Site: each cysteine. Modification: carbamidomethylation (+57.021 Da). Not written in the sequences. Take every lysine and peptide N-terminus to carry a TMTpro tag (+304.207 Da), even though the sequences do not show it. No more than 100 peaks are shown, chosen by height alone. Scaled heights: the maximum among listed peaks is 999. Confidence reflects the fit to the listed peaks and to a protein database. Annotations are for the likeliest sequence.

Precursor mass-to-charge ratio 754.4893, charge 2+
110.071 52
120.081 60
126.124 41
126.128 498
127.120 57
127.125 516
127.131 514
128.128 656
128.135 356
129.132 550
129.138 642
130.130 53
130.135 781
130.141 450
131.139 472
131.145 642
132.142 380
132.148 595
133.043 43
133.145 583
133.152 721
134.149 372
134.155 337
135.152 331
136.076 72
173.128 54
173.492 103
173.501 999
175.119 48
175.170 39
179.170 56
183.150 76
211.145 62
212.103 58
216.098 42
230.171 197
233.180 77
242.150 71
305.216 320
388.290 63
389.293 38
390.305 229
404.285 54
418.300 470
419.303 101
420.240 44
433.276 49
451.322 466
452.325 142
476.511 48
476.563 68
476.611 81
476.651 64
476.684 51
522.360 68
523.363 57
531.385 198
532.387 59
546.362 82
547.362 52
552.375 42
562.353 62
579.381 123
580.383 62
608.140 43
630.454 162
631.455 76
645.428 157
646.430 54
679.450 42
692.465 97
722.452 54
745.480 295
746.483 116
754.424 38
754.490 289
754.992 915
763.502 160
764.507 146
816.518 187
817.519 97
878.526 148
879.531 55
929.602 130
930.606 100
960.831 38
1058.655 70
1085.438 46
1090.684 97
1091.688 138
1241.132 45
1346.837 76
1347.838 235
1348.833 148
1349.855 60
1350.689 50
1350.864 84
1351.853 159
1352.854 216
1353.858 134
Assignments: y1 (451.322); y2 (579.381); y3 (692.465); y4 (763.502); y5 (878.526); y7 (1090.684); b1 (418.300); b2 (531.385); b3 (630.454); b4 (745.480); b5 (816.518); b6 (929.602); y2-17 (562.353); a1 (390.305); precursor^2 (754.490); cleaved tag (305.216); tag reporter (126.124); tag reporter (126.128); tag reporter (127.120); tag reporter (127.125); tag reporter (127.131); tag reporter (128.128); tag reporter (128.135); tag reporter (129.132); tag reporter (129.138); tag reporter (130.130); tag reporter (130.135); tag reporter (130.141); tag reporter (131.139); tag reporter (131.145); tag reporter (132.142); tag reporter (132.148); tag reporter (133.145); tag reporter (133.152); tag reporter (134.149); tag reporter (134.155); tag reporter (135.152); b1 M+1 (419.303); y1 M+1 (452.325); b2 M+1 (532.387); y2 M+1 (580.383); b3 M+1 (631.455); b4 M+1 (746.483); y4 M+1 (764.507); b5 M+1 (817.519); y5 M+1 (879.531); b6 M+1 (930.606)
ID: ILVDALQK (confidence 99%)
Mods: only the fixed ones
Mass error: +0.7 ppm
Backbone bonds with an ion: 7 of 7
Neutral mass: 1506.964 Da
Order not fixed by the main ion series: none

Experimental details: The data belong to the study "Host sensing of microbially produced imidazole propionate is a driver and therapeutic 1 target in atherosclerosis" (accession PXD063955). Organism(s): Mus musculus. The sample was digested using trypsin. Instrument: Orbitrap Fusion, HCD.